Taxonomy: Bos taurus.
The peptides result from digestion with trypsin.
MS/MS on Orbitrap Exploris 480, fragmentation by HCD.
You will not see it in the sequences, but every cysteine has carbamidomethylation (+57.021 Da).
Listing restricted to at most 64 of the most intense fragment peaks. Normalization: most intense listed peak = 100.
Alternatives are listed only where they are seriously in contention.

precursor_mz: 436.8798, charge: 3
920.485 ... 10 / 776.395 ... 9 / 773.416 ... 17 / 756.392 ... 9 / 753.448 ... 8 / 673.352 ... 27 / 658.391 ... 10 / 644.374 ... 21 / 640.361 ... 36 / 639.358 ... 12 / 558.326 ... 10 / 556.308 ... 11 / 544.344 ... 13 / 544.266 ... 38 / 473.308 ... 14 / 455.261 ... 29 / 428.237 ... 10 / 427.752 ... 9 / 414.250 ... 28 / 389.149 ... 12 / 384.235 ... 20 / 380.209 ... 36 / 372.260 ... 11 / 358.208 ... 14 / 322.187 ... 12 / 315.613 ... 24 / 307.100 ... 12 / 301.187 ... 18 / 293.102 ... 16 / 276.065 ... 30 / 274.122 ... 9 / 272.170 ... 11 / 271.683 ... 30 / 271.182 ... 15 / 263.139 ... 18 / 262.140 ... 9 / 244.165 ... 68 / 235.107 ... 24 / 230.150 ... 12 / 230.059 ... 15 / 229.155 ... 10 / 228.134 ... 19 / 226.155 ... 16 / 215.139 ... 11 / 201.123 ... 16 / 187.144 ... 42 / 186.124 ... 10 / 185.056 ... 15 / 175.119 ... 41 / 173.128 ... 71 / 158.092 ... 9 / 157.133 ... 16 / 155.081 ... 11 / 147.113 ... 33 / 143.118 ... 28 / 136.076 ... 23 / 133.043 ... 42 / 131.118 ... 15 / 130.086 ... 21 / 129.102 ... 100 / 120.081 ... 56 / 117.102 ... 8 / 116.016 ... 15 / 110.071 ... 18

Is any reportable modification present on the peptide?
No.

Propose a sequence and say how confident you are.
ICDFDNATKPK
Estimated confidence: very strong, 99%
Lower-ranked matches: n/a

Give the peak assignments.
y1-H2O 129.102, y2 244.165, F immonium 120.081, C(cam) immonium 133.043, y1 147.113, y1-NH3 130.086, int. ATK 301.187, y7 773.416, y2-H2O 226.155, y4 473.308, y5 544.344, b3 389.149, y3 372.260, y6 658.391, y8 920.485, b2 274.122, y7-NH3 756.392

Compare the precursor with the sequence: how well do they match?
Calculation gives m/z 436.8799, hence an error of -0.3 ppm.

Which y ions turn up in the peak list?
y1, y2, y3, y4, y5, y6, y7 and y8.